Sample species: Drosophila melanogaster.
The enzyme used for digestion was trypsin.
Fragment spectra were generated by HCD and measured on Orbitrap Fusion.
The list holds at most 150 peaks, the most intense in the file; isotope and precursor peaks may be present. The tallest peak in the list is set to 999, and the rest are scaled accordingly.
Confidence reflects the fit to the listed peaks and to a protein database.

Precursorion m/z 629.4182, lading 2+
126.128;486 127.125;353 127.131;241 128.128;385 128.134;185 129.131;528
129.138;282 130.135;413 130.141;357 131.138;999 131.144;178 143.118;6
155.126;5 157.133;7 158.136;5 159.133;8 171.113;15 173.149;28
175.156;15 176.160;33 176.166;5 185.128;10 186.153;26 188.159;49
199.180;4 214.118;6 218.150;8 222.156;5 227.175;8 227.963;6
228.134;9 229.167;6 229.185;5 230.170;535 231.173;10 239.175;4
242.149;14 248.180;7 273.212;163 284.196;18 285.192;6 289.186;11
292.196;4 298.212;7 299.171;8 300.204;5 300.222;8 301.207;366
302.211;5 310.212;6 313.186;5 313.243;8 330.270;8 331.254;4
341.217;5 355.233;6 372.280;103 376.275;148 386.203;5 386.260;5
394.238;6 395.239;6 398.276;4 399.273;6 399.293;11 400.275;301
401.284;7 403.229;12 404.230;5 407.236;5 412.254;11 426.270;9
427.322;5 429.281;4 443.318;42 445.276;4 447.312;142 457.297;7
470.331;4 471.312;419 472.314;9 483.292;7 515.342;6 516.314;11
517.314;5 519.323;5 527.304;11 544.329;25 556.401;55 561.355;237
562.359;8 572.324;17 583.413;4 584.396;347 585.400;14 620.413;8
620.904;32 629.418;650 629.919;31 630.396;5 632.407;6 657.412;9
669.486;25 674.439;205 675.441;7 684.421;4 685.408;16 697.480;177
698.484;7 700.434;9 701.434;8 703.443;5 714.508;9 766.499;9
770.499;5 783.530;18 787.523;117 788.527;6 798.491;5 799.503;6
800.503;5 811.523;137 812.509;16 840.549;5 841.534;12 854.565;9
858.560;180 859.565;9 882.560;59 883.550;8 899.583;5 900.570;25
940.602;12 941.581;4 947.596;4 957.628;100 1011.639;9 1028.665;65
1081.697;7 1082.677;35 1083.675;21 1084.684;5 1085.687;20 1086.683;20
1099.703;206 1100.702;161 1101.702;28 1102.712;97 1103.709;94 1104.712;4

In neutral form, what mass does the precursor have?
1256.822 Da, i.e. (m/z − 1.00728) × 2.

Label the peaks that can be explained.
376.275 y(1), 447.312 y(2), 561.355 y(3), 674.439 y(4), 787.523 y(5), 858.560 y(6), 957.628 y(7), 301.207 b(1), 400.275 b(2), 471.312 b(3), 584.396 b(4), 697.480 b(5), 811.523 b(6), 882.560 b(7), 544.329 y(3)-17, 657.412 y(4)-17, 770.499 y(5)-17, 841.534 y(6)-17, 940.602 y(7)-17, 273.212 a(1), 372.280 a(2), 443.318 a(3), 556.401 a(4), 669.486 a(5), 783.530 a(6), 854.565 a(7), 620.413 prec-18^2, 620.904 prec-17^2, 629.418 prec^2, 143.118 internal VA-28, 157.133 internal AL-28, 171.113 internal VA, 185.128 internal AL, 199.180 internal LL-28, 227.175 internal LL, 228.134 internal LN, 284.196 internal VAL, 298.212 internal ALL, 299.171 internal LNA, 341.217 internal LLN, 412.254 internal ALLN, 230.170 cleaved tag, 126.128 reporter ion, 127.125 reporter ion, 127.131 reporter ion, 128.128 reporter ion, 128.134 reporter ion, 129.131 reporter ion, 129.138 reporter ion, 130.135 reporter ion, 130.141 reporter ion, 131.138 reporter ion, 131.144 reporter ion, 231.173 cleaved tag 13C, 302.211 b(1) 13C, 472.314 b(3) 13C, 562.359 y(3) 13C, 585.400 b(4) 13C, 629.919 prec^2 13C, 675.441 y(4) 13C, 698.484 b(5) 13C, 788.527 y(5) 13C, 859.565 y(6) 13C

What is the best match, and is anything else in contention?
[TMT6plex]-AVALLNAK[TMT6plex] (very high)